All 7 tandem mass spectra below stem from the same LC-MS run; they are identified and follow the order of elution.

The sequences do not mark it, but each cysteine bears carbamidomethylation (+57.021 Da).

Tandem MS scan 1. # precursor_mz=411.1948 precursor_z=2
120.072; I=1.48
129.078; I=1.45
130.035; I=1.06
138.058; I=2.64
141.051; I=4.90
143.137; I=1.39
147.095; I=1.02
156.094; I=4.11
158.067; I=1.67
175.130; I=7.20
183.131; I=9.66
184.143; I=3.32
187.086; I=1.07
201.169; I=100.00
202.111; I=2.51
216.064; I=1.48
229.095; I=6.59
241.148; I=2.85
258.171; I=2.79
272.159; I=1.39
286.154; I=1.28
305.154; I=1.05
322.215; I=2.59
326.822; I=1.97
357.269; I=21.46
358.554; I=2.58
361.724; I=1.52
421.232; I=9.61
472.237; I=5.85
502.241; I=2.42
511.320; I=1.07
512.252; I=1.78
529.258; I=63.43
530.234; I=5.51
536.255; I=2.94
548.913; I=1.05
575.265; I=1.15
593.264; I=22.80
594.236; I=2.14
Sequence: DLGDVM(+15.99)R (90%)
Calculated mass: 820.3749 Da
Protein match: Phasin family protein (N4G62_15075, A0ABU5LTT7)
Interpreted peaks: y_5 at 593.26; y_3 at 421.23; y_4 at 536.26; y_5-18 at 575.27

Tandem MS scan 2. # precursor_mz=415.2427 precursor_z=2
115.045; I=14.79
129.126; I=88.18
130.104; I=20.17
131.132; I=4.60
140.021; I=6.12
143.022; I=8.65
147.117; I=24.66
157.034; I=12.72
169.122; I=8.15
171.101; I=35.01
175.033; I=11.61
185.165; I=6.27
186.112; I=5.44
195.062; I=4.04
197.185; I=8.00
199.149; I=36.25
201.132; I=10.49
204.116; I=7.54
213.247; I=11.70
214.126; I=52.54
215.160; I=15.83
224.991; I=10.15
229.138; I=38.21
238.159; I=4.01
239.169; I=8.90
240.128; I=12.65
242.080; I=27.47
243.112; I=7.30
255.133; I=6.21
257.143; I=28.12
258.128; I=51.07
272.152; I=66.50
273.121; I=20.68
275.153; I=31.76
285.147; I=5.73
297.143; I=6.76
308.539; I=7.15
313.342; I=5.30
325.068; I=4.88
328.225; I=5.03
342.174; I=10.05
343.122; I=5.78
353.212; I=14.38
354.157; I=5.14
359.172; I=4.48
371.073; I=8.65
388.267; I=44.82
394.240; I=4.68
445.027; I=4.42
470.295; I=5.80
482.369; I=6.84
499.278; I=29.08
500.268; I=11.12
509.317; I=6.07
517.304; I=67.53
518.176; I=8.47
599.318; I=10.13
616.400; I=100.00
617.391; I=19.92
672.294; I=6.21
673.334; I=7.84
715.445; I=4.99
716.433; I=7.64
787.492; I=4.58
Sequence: GGVVEIQK (90%)
Calculated mass: 828.4705 Da
Interpreted peaks: y_5 at 616.40; y_4 at 517.30; b_3 at 214.13; y_3 at 388.27; y_1 at 147.12; y_4-17 at 500.27; y_6 at 715.45

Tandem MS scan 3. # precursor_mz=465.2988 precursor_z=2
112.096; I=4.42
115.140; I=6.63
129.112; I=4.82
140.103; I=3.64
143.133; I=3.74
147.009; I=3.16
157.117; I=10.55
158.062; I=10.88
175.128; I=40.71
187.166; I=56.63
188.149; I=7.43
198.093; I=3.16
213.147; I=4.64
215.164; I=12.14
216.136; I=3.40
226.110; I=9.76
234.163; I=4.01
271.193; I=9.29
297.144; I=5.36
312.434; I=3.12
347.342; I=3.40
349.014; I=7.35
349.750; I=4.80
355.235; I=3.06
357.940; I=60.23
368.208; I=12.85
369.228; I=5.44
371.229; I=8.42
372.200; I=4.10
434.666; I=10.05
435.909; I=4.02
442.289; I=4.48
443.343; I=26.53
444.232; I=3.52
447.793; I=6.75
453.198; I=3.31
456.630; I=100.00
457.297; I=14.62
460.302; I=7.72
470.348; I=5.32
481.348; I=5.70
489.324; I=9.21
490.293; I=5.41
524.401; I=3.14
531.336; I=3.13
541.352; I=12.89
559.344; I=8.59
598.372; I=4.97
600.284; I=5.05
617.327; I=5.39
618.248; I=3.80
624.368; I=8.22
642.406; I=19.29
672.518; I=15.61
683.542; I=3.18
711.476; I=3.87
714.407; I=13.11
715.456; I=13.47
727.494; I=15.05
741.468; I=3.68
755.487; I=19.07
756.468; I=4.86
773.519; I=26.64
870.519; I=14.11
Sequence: RTLVATLR (90%)
Calculated mass: 928.5818 Da
Interpreted peaks: y_1 at 175.13; y_7 at 773.52; b_6 at 642.41; b_7 at 755.49; a_7 at 727.49; b_5 at 541.35; y_5 at 559.34; b_3 at 371.23; b_6-18 at 624.37; y_4 at 460.30; b_7-18(2+) at 369.23; y_7-17 at 756.47; a_1 at 129.11; y_4-18 at 442.29

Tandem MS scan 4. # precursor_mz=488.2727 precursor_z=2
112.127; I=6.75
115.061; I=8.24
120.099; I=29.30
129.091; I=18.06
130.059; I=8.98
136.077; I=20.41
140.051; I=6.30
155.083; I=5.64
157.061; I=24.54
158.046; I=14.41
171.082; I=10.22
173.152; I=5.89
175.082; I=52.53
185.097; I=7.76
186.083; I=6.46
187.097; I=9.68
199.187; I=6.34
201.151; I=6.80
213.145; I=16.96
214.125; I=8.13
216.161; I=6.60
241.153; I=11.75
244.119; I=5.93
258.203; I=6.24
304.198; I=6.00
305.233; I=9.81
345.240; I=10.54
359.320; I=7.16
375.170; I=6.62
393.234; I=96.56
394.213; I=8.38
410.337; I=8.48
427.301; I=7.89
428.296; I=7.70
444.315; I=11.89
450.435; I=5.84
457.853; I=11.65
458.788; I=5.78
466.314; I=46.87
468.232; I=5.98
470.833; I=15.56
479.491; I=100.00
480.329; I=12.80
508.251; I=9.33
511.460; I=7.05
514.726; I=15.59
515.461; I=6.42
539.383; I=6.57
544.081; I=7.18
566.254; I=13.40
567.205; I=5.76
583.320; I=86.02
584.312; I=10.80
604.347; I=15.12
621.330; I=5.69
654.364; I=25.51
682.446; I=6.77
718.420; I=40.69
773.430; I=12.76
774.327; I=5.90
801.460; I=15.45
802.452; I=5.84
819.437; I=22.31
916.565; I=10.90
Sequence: RTPLDAFR (99%)
Calculated mass: 974.5298 Da
Protein match: DNA gyrase subunit A (gyrA, A0ABU5LQP7)
Interpreted peaks: y_3 at 393.23; b_5 at 583.32; b_6 at 654.36; y_7 at 819.44; y_4 at 508.25; y_5 at 621.33

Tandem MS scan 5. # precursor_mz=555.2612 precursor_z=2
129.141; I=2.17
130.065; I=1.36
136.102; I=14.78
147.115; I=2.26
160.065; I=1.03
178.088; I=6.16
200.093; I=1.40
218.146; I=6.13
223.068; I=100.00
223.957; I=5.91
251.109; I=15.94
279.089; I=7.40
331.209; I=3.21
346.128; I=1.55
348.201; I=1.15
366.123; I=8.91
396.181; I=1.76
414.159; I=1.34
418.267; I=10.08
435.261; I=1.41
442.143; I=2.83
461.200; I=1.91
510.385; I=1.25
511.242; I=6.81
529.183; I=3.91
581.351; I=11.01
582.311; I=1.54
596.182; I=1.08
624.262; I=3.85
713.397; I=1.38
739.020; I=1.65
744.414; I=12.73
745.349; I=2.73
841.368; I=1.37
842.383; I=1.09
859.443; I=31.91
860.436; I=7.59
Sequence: SYDYYSLAK (99%)
Calculated mass: 1108.5077 Da
Protein match: Aconitate hydratase (acnA, A0ABU5LTU5)
Interpreted peaks: y_7 at 859.44; b_2 at 251.11; y_6 at 744.41; y_5 at 581.35; y_4 at 418.27; b_3 at 366.12; y_7 13C at 860.44; y_2 at 218.15; b_4 at 529.18; y_1 at 147.12; y_7-17 at 842.38

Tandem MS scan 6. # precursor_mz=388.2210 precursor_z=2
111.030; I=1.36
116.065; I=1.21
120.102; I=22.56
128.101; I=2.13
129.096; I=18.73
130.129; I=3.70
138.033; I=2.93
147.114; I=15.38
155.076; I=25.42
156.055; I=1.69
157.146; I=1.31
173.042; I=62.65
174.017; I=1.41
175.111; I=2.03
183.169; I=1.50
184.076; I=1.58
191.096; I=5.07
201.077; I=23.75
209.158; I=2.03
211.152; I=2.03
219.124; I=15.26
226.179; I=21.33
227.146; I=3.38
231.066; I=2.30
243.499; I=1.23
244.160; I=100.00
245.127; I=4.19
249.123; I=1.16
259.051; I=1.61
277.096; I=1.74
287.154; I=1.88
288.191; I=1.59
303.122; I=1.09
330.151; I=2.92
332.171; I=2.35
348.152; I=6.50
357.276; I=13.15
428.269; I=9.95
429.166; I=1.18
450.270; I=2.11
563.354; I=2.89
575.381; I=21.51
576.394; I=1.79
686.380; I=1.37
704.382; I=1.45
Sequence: AEFALPK (99%)
Calculated mass: 774.4276 Da
Interpreted peaks: y_2 at 244.16; b_2 at 201.08; y_1 at 147.11; y_4 at 428.27; b_3 at 348.15; y_2-17 at 227.15; b_3-18 at 330.15; y_5(2+) at 288.19; y_6 at 704.38; y_6-18 at 686.38

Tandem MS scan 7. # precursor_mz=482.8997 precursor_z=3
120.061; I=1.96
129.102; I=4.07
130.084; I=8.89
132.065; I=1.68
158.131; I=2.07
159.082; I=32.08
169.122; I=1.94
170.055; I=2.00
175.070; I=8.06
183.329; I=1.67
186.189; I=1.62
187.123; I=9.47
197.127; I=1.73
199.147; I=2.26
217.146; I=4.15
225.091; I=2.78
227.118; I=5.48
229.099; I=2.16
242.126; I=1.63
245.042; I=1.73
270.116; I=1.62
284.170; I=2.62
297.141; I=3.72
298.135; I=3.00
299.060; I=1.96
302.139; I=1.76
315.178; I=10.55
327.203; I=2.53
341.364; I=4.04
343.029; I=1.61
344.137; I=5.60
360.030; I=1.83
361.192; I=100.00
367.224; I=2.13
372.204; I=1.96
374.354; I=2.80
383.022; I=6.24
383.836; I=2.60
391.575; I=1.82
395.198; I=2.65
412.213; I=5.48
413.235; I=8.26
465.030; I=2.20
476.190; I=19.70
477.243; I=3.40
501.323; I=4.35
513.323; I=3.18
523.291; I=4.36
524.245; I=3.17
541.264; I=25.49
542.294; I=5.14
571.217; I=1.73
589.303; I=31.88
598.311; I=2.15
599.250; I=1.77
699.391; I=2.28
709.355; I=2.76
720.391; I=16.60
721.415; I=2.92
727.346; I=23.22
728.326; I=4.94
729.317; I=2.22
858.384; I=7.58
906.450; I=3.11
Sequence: KGEPEWMLDWR (99%)
Calculated mass: 1445.6762 Da
Interpreted peaks: y_2 at 361.19; y_4 at 589.30; b_5 at 541.26; b_6 at 727.35; b_3 at 315.18; b_7 at 858.38; b_4 at 412.21; b_8-18(2+) at 477.24; b_5-17 at 524.25; y_6 at 906.45; b_3-17 at 298.14; b_6-18 at 709.36; b_4-17 at 395.20; a_2 at 158.13

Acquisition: Species in the dataset: Rhizobium sp. Leaf68 and Sphingomonas sp. Leaf257. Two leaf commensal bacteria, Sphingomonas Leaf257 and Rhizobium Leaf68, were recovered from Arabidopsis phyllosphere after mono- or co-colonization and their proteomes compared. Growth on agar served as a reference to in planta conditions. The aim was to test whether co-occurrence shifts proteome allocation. Cell pellets lysed in urea with sonication, reduced, alkylated, trypsin digested, C18 desalted; analysed by nanoUPLC on Orbitrap Fusion Tribrid, 3% ACN/0.1% FA resolubilization. Proteins were subjected to digestion with trypsin. Spectra from Orbitrap Fusion, fragmentation method HCD.